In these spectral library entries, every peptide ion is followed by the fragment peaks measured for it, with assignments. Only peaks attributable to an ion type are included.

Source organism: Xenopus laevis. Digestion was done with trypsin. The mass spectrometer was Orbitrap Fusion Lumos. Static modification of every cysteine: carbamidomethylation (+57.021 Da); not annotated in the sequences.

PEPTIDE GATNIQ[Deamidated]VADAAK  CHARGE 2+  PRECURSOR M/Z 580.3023
101.071 45 a2+
129.066 66 b2+
129.102 52 y1-H2O+
130.086 18 y1-NH3+
147.113 50 y1+
200.139 41 y2-H2O+
201.123 30 y2-NH3+
212.103 39 b3-H2O+
218.150 35 y2+
230.113 53 b3+
258.108 22 int(ADA)
289.187 65 y3+
326.147 32 b4-H2O+
327.130 30 b4-NH3+
329.143 12 int(ADAA)
329.182 12 int(TNI)
344.157 27 b4+
357.177 14 int(NIQ[Deamidated])
404.214 32 y4+
440.211 23 b5-NH3+
457.241 17 b5+
475.251 46 y5+
574.321 41 y6+
685.351 25 b7+
703.364 100 y7+
816.449 29 y8+
930.484 23 y9+
Certainty: 99%

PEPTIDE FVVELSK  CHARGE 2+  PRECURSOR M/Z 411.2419
120.081 100 immonium F
129.102 14 y1-H2O+
130.087 7 y1-NH3+
147.113 12 y1+
201.123 7 int(LS)
219.149 80 a2+
229.118 17 int(VE)
234.145 31 y2+
243.135 7 int(EL)
247.145 9 b2+
328.186 9 int(VVE)
347.229 21 y3+
476.274 10 y4+
575.339 47 y5+
674.409 8 y6+
Certainty: 99%